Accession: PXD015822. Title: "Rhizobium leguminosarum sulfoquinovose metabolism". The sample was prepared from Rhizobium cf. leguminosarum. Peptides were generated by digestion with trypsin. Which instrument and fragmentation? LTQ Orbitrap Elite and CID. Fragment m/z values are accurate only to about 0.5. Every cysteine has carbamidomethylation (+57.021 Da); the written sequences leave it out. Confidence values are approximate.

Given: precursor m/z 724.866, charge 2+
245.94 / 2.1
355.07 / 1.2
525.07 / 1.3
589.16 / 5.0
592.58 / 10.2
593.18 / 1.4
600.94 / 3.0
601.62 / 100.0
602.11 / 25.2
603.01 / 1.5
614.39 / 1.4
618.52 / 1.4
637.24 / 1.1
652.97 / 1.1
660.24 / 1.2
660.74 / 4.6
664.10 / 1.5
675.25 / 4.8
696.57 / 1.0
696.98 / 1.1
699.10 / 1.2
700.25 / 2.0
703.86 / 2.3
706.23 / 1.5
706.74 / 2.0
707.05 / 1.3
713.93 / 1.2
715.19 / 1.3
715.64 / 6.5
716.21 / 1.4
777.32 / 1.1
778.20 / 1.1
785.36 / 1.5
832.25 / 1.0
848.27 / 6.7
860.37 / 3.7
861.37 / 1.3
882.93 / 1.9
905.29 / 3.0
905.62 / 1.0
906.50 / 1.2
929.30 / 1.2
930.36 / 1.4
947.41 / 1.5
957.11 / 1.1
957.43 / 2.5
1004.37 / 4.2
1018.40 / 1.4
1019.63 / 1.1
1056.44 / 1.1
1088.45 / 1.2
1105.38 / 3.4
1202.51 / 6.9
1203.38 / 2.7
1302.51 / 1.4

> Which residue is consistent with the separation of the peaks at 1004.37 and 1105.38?
Between the peaks lies a gap of 101.01, matching threonine (T), for which the residue mass is 101.05.

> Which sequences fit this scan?
VFPTGVMQPMDVK
Confidence: confident, 99%

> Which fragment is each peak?
601.62 (y11++), 592.58 (y11-H2O++), 1202.51 (y11), 848.27 (y7), 715.64 (p-H2O++), 589.16 (y5), 675.25 (y12++), 1004.37 (y9), 860.37 (b8), 1105.38 (y10), 957.43 (b9), 245.94 (y2), 700.25 (y6-NH3), 861.37 (b8 isotope)

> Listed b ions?
b8 and b9.

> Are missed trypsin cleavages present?
No missed sites.

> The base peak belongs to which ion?
It is y11++ at m/z 601.62: the last 11 residues (PTGVMQPMDVK), charge 2+.

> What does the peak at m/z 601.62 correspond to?
The peak at m/z 601.62 is assigned to y11++, which represents the last 11 residues (PTGVMQPMDVK), charge 2+.